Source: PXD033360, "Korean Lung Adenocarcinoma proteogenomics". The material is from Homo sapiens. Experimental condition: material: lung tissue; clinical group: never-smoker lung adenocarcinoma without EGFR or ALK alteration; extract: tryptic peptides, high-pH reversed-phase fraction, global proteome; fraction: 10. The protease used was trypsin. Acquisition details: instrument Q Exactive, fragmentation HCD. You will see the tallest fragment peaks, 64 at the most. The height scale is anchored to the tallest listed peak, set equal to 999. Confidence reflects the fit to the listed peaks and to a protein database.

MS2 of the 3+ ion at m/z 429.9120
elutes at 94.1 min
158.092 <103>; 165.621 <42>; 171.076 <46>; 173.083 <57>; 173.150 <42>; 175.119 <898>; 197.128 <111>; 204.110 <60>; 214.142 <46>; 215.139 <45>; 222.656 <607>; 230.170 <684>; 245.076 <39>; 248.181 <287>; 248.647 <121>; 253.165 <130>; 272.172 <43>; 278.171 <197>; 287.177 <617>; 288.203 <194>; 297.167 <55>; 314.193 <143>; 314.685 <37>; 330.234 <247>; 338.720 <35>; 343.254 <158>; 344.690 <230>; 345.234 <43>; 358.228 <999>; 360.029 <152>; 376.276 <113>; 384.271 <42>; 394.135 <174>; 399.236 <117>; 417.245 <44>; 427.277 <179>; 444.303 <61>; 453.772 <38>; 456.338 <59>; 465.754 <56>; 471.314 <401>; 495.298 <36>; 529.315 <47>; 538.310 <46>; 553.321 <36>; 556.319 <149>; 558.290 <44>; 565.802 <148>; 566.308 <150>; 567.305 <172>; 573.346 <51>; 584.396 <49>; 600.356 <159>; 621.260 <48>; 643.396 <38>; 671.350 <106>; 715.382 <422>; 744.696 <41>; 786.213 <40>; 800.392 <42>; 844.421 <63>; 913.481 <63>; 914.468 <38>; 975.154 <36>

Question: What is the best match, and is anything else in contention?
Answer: (+229.16)-QLEDELRR, 0.99

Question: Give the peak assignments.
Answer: 175.119 (y1), 444.303 (y3), 222.656 (y3++), 573.346 (y4), 287.177 (y4++), 344.690 (y5++), 465.754 (y7++), 358.228 (b1), 471.314 (b2), 600.356 (b3), 715.382 (b4), 844.421 (b5), 158.092 (y1-NH3), 314.193 (y2-NH3), 427.277 (y3-NH3), 214.142 (y3-NH3++), 556.319 (y4-NH3), 278.171 (y4-H2O++), 671.350 (y5-NH3), 800.392 (y6-NH3), 913.481 (y7-NH3), 330.234 (a1), 245.076 (int ED), 399.236 (int ELR), 230.170 (intact tag)

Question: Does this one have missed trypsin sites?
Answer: 1; cleavage was missed after R7.

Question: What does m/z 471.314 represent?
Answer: m/z 471.314 is labelled b2, which refers to the first 2 residues (QL), charge 1+.

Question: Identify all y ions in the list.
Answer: y1, y3, y4, y5 and y7.